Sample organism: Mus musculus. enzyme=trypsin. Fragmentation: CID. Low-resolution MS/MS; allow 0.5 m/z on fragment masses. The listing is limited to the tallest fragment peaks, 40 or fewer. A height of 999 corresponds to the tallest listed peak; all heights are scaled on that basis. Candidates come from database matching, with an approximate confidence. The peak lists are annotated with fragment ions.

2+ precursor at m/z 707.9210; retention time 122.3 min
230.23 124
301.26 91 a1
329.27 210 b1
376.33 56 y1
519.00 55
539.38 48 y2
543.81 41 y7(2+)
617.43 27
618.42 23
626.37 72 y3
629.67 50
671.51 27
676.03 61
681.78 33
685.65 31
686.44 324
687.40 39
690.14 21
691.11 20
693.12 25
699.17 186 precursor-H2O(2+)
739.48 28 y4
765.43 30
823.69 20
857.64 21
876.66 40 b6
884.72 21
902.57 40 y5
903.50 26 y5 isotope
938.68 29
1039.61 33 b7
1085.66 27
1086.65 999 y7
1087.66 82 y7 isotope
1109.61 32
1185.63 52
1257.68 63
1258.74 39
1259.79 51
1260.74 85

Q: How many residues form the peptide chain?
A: 8 residues in total.

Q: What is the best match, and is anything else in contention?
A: (+229.16)-VPSYLSYK(+229.16)
Chance of being right: 99%
Other candidates: none in contention

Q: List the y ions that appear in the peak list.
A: y1, y2, y3, y4, y5 and y7.

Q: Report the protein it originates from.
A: Frizzled-2 (Fzd2, Q9JIP6), residues 212 to 219.

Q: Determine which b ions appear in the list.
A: b1, b6 and b7.